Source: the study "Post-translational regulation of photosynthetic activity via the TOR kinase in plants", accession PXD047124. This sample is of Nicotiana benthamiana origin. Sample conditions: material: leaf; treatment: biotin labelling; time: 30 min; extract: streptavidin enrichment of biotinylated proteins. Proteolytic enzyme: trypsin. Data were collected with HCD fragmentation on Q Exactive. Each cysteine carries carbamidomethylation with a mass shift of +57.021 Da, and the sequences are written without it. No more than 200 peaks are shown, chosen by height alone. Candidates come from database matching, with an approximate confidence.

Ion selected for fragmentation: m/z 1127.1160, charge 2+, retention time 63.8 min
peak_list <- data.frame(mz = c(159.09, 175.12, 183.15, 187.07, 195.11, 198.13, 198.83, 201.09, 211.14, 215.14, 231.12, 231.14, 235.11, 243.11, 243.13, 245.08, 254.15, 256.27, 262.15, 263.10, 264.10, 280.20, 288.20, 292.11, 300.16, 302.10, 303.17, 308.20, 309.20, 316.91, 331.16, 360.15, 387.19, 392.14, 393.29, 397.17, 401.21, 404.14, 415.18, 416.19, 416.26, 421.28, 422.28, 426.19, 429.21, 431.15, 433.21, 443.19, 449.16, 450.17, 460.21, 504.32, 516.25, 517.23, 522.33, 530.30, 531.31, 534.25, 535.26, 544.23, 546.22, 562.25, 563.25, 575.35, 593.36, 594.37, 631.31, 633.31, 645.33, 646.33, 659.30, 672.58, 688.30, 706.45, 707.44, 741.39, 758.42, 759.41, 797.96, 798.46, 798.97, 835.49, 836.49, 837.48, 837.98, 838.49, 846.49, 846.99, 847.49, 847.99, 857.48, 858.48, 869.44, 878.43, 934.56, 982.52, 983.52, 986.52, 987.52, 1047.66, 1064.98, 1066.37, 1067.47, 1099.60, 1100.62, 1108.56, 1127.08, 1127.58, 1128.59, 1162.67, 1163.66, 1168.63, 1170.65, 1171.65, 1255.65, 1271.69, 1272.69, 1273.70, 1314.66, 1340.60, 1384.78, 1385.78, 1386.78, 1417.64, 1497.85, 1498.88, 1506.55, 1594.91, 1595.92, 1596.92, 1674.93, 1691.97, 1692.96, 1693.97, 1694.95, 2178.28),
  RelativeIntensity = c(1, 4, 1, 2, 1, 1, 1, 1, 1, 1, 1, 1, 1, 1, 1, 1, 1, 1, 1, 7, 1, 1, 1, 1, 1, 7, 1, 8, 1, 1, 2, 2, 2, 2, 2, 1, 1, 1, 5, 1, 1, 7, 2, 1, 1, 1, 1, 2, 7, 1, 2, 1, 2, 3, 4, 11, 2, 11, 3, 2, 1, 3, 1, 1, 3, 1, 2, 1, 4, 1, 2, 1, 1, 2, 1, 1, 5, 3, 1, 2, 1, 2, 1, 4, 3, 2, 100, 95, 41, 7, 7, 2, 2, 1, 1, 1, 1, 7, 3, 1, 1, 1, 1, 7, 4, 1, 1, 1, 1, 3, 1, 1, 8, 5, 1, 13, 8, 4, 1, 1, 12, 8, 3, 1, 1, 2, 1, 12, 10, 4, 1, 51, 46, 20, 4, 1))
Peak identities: 175.12 -> y1 | 288.20 -> y2 | 416.26 -> y3 | 530.30 -> y4 | 645.33 -> y5 | 758.42 -> y6 | 857.48 -> y7 | 986.52 -> y8 | 1099.60 -> y9 | 1170.65 -> y10 | 1271.69 -> y11 | 1384.78 -> y12 | 1497.85 -> y13 | 1594.91 -> y14 | 797.96 -> y14++ | 1691.97 -> y15 | 846.49 -> y15++ | 263.10 -> b2 | 392.14 -> b3 | 449.16 -> b4 | 562.25 -> b5 | 659.30 -> b6 | 869.44 -> b8 | 982.52 -> b9 | 741.39 -> y6-NH3 | 1674.93 -> y15-NH3 | 837.48 -> y15-H2O++ | 431.15 -> b4-H2O | 544.23 -> b5-H2O | 235.11 -> a2 | 534.25 -> a5 | 631.31 -> a6 | 183.15 -> int LP-CO | 187.07 -> int EG | 195.11 -> int PP | 211.14 -> int LP | 215.14 -> int LT | 243.11 -> int NQ | 243.13 -> int LE | 245.08 -> int DE | 300.16 -> int EGL | 302.10 -> int DEG | 308.20 -> int LPP | 415.18 -> int DEGL | 421.28 -> int LPPI | 522.33 -> int PPILT | 593.36 -> int PPILTA | 264.10 -> b2 M+1 | 309.20 -> int LPP M+1 | 416.19 -> int DEGL M+1 | 422.28 -> int LPPI M+1 | 450.17 -> b4 M+1 | 531.31 -> y4 M+1 | 535.26 -> a5 M+1 | 563.25 -> b5 M+1 | 594.37 -> int PPILTA M+1 | 646.33 -> y5 M+1 | 759.41 -> y6 M+1 | 798.46 -> y14++ M+1 | 798.97 -> y14++ M+2 | 837.98 -> y15-H2O++ M+1 | 838.49 -> y15-H2O++ M+2 | 846.99 -> y15++ M+1 | 847.49 -> y15++ M+2 | 847.99 -> y15++ M+3 | 858.48 -> y7 M+1 | 983.52 -> b9 M+1 | 987.52 -> y8 M+1 | 1171.65 -> y10 M+1 | 1272.69 -> y11 M+1 | 1385.78 -> y12 M+1 | 1386.78 -> y12 M+2 | 1595.92 -> y14 M+1 | 1596.92 -> y14 M+2 | 1692.96 -> y15 M+1 | 1693.97 -> y15 M+2
Match: FDEGLPPILTALEVLDNQIR [0.90]
Formula: C102H165N25O32
Calculated monoisotopic mass: 2252.2052 Da
Bond coverage: 18 of 19
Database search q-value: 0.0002
Order taken from the database: F1-D2